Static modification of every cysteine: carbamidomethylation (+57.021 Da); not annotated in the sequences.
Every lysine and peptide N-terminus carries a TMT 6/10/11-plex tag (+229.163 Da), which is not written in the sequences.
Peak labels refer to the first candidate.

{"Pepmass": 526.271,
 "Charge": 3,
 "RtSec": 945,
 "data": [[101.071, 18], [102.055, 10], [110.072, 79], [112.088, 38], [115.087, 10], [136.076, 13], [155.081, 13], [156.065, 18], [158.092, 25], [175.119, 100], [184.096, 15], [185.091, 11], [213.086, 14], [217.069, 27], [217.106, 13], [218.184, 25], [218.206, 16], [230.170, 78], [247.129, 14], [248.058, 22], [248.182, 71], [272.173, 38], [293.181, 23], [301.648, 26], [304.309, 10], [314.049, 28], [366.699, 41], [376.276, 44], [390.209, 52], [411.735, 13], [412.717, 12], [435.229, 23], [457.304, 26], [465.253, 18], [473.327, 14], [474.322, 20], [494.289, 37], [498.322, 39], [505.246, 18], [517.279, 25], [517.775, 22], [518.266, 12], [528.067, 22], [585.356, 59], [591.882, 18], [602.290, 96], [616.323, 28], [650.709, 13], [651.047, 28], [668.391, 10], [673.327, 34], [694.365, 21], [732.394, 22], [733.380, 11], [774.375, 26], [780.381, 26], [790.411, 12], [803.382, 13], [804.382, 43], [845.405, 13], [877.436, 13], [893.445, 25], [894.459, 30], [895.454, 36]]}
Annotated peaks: 175.119 is y1; 390.209 is y3; 602.290 is y5; 301.648 is y5^2+; 673.327 is y6; 774.375 is y7; 845.405 is y8; 457.304 is b2; 585.356 is b3; 732.394 is b4; 158.092 is y1-17; 668.391 is b4-64; 101.071 is imm. Q; 112.088 is imm. R-17; 230.170 is cleaved tag
Interpretation: INQM[Oxidation]ATAPDSQR [very high, 99%]
PTMs: oxidation on M4 | Chemical formula: C61[13C]4H110N19[15N]O23S | Calculated mass: 1575.7878 Da | Backbone bonds with an ion: 8 of 11 | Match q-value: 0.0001 | Residues whose order the peaks leave open: I1-N2, P8-D9, S10-Q11

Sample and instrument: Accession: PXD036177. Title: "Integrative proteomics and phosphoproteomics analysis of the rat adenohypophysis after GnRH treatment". Derived from Rattus norvegicus. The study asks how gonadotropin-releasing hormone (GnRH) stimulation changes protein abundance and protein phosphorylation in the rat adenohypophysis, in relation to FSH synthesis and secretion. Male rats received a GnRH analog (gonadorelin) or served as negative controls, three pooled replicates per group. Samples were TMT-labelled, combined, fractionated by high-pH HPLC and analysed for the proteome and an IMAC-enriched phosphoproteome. Experimental condition: material: adenohypophysis; multiplexed conditions: negative control and GnRH (gonadorelin) treated. The peptides come from proteins digested with trypsin. Fragmentation by HCD; spectra measured on Q Exactive HF.